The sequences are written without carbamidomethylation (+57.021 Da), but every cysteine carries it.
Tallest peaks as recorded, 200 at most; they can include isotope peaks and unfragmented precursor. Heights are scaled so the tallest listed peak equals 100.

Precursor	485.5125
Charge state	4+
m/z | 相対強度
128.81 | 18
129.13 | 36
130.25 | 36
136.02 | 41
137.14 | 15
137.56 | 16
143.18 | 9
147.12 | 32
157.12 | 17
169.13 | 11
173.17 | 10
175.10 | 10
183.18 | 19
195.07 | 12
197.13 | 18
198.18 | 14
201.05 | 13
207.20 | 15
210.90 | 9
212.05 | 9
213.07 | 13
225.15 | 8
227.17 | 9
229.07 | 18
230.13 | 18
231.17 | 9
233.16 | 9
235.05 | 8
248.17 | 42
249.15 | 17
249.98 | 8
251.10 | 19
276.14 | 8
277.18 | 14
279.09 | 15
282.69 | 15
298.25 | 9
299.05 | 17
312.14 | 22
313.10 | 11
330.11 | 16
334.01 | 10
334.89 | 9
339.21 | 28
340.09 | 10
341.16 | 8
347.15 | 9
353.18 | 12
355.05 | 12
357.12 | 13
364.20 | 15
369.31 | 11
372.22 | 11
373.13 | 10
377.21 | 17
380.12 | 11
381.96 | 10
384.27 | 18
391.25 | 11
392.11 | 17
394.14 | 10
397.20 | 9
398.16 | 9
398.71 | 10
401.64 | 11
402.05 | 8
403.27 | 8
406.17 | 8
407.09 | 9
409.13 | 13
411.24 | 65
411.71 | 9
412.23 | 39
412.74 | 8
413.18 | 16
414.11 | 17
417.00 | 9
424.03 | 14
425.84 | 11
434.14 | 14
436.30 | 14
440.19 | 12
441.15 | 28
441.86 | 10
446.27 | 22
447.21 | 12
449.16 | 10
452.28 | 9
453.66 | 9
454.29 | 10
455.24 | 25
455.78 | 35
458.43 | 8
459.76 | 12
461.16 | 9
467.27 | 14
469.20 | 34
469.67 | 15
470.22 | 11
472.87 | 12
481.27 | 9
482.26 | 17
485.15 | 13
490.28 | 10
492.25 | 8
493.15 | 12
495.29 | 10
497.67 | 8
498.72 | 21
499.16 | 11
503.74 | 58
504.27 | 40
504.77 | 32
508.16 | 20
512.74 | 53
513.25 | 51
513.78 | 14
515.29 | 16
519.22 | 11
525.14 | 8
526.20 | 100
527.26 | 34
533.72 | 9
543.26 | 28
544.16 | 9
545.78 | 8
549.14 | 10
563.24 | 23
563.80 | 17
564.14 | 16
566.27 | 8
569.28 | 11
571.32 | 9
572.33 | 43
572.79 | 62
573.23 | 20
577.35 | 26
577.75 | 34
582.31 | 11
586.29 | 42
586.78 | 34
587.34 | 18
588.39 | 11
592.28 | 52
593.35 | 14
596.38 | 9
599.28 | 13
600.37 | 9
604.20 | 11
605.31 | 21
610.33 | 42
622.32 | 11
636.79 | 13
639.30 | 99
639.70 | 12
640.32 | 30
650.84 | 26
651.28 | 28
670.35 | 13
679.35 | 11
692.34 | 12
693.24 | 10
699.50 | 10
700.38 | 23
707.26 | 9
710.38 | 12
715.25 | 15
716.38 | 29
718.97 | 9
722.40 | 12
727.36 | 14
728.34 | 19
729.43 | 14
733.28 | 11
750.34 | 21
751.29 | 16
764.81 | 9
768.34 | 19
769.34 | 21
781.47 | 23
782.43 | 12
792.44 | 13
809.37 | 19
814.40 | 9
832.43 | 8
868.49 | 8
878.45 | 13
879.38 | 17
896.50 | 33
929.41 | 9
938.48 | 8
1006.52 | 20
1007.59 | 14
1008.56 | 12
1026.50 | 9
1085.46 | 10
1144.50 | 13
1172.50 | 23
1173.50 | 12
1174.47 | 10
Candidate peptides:
* KSNQLRPISFELDYTK, very strong, 99%
Theoretical neutral mass: 1938.0211 Da; Precursor mass error: -0.1 ppm; Share of listed intensity explained: 20%; Backbone bonds with an ion: 11 of 15; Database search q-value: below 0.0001; From protein: Ribonuclease PH (rph, Q113J5); Protein positions: 10-25; Protein's organism: Trichodesmium erythraeum; Observed mass: 1938.021 Da
Peak assignments:
147.12  y1
248.17  y2
411.24  y3
526.20  y4
639.30  y5
768.34  y6
330.11  b3
571.32  b5
727.36  b6
469.20  b8²⁺
512.74  b9²⁺
586.29  b10²⁺
650.84  b11²⁺
129.13  y1-H2O
312.14  b3-H2O
440.19  b4-H2O
136.02  immonium Y
527.26  y4 13C

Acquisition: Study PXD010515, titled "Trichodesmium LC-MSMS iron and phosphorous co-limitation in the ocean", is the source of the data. The specimen is from Trichodesmium erythraeum IMS101. Recorded for this sample: strain: IMS101. Digestion protease: trypsin. Recorded on Orbitrap Fusion. Expect fragment mass errors of up to 0.5 m/z.